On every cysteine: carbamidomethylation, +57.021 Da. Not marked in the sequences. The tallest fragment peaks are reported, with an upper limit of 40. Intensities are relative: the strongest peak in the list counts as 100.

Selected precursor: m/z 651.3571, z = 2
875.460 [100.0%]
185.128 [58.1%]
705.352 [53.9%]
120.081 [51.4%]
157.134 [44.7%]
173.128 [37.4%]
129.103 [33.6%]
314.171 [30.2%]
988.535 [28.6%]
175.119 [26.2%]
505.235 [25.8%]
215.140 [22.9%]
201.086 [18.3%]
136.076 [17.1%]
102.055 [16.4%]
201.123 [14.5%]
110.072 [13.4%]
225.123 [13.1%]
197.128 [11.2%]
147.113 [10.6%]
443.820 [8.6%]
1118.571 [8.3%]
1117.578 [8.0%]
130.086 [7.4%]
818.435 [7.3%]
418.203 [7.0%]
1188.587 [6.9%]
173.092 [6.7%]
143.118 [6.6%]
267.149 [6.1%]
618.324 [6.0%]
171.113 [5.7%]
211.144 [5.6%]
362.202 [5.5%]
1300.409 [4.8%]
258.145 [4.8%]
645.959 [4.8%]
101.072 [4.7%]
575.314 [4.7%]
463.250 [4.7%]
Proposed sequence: IAELGLSISGGER
Reliability: secure, 99%
Modifications: none | Formula: C55H96N16O20 | Calculated mass: 1300.6987 Da | Precursor mass error: +0.7 ppm | Cleavages seen: 9 of 12 | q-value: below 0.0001 | Measured neutral mass: 1300.700 Da | Residues whose order the peaks leave open: I1-A2, G10-E12
Explained peaks: 875.460 (y9), 185.128 (b2), 705.352 (y7), 157.134 (a2), 173.128 (int LS-CO), 314.171 (b3), 988.535 (y10), 175.119 (y1), 505.235 (y5), 201.086 (int AE), 102.055 (imm. E), 201.123 (int LS), 1117.578 (y11), 818.435 (y8), 418.203 (y4), 173.092 (int AE-CO), 143.118 (int LG-CO), 618.324 (y6), 171.113 (int LG), 258.145 (int GLS)

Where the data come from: The sample: material: cell pellet. Digestion enzyme: trypsin. The instrument was Q Exactive.